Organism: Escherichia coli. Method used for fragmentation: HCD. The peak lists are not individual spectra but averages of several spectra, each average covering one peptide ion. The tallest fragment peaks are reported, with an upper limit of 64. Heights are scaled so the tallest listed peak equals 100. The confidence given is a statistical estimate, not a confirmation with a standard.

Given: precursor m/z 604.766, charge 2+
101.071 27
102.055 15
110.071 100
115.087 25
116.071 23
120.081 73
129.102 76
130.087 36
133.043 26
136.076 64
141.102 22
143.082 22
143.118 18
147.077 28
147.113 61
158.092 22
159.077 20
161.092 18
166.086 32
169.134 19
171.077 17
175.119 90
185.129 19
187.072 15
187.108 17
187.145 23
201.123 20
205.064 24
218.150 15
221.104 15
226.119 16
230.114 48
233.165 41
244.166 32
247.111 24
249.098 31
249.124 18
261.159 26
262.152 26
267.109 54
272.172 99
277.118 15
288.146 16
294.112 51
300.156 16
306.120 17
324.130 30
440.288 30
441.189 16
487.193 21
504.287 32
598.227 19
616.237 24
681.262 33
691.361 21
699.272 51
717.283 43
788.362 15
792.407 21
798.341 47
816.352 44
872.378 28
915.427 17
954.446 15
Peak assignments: 102.055 [a1], 110.071 [Imm-H], 136.076 [Imm-Y], 147.077 [y2], 230.114 [y3-64], 249.098 [b2-18], 267.109 [b2], 294.112 [y3], 306.120 [b3-18], 324.130 [b3], 487.193 [b4], 598.227 [b5-18], 616.237 [b5], 699.272 [b6-18], 717.283 [b6], 788.362 [a7], 798.341 [b7-18], 816.352 [b7], 915.427 [b8]
Top candidate: EHGYETVVM[Oxidation]GA
Match confidence: 99%
Molecular formula: C51H77N13O19S
Calculated monoisotopic mass: 1207.5179 Da
Share of listed intensity explained: 36%
Backbone bonds with an ion: 8 of 10
From protein: Transaldolase B (talB, P0A870)
Position in protein: 215-225
Taxon: Escherichia coli
Order not fixed by the main ion series: E1-H2, G10-A11